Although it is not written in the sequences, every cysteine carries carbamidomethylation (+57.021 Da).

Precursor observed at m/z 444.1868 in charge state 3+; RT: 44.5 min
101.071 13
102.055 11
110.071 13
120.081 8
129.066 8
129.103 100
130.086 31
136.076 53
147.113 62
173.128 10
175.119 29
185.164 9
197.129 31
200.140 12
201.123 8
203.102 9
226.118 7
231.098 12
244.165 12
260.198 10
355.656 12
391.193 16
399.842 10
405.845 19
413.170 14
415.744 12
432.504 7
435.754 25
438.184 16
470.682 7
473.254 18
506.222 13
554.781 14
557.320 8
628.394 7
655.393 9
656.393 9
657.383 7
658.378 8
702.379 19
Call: DSIKLDDDSER, carrying a calcium ion in place of two protons (+37.947 Da) at an undetermined site (probable)
Protein: Cullin-associated NEDD8-dissociated protein 1 (CAND1, Q86VP6)
Organism: Homo sapiens
Neutral mass: 1329.539 Da
Assigned peaks: 175.119 y1 | 405.845 y10^3+ | 438.184 parent-H2O^3+ | 391.193 y3 | 413.170 b7^2+ | 506.222 y4 | 355.656 b6^2+ | 102.055 immonium E | 470.682 b8^2+

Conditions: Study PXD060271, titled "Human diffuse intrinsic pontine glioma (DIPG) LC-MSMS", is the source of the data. Organism: Homo sapiens. The peptides result from digestion with trypsin. Fragmentation: HCD; instrument: Q Exactive HF.